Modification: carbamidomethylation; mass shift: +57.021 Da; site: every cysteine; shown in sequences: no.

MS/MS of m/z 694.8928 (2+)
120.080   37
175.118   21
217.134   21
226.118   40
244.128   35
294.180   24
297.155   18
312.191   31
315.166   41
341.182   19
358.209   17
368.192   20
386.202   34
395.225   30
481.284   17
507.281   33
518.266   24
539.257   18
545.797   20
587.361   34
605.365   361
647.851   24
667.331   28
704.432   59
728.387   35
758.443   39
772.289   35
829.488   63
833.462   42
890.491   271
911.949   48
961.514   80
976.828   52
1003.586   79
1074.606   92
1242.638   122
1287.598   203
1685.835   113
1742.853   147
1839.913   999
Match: ATAAALGEVPLTFK
How sure: very strong
Calculated mass: 1387.7711 Da
Matched intensity: 38%
Backbone bonds with an ion: 9 of 13
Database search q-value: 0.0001
Organism: Chlamydomonas reinhardtii
Measured neutral mass: 1387.771 Da
Fragment matches: 120.080 = imm. F, 226.118 = b3-18, 244.128 = b3, 294.180 = y2, 297.155 = b4-18, 312.191 = internal-PLT, 315.166 = b4, 358.209 = a5, 368.192 = b5-18, 386.202 = b5, 395.225 = y3, 481.284 = b6-18, 587.361 = y5-18, 605.365 = y5, 667.331 = b8-18, 704.432 = y6, 833.462 = y7, 890.491 = y8, 1003.586 = y9, 1074.606 = y10
Probable co-eluting peptide: FPPGTEGRPFAYFVQTGGR [z=3] - 175.118 = y1, 518.266 = y5, 1685.835 = y15, 1742.853 = y16, 1839.913 = y17

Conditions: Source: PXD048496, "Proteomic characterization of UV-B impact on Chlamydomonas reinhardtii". The biological source of the sample is Chlamydomonas reinhardtii. Sample conditions: material: cells, membrane-enriched pellet; treatment: control (UV-B blocked); time: 16 h; medium: High Salt Medium. For digestion, trypsin was used. Run on Q Exactive HF.